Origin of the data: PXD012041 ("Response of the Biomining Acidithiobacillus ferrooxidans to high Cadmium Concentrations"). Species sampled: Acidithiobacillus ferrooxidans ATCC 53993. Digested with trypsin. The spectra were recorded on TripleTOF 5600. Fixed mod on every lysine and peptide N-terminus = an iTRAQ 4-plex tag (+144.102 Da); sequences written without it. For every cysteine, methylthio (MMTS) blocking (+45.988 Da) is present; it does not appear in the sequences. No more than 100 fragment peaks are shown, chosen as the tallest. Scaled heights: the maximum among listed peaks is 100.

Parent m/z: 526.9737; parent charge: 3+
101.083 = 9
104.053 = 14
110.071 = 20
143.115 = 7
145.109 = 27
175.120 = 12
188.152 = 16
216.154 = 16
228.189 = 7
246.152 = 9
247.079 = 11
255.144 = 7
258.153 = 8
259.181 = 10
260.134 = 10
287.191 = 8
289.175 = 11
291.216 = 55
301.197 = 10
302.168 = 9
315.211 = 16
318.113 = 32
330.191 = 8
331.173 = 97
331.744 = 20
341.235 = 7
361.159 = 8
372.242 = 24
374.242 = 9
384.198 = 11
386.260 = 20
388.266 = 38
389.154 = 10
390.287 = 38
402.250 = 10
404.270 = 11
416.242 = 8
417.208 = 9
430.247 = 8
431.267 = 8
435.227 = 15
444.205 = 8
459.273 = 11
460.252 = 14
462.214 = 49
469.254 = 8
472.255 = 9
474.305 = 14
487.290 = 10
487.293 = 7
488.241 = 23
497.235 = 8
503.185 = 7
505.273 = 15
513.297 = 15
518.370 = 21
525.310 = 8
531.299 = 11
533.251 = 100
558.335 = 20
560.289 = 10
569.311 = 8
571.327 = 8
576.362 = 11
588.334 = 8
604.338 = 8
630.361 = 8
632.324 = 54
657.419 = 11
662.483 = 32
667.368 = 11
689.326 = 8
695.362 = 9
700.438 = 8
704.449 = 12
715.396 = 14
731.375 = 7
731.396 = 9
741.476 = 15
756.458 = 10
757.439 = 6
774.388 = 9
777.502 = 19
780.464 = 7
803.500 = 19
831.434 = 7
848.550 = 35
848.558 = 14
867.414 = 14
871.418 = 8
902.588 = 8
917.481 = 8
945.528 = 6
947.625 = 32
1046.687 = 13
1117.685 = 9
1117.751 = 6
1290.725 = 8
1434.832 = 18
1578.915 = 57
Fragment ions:
291.216	y1
390.287	y2
662.483	y3
331.744	y3^2
777.502	y4
848.550	y5
947.625	y6
474.305	y6^2
1046.687	y7
331.173	b2
462.214	b3
533.251	b4
632.324	b5
731.396	b6
444.205	b3-18
188.152	a1
318.113	int. DMA
459.273	int. ADK
104.053	immonium M
145.109	intact tag
Peptide: ADMAVVADKVK, probability 99%
Modifications: only the fixed ones | Calculated mass: 1577.9176 Da | Matched intensity: 42% | Backbone bonds with an ion: 9 of 10 | Protein: GatB/YqeY domain-containing protein (DN052_14185, A0A2W1KCI7)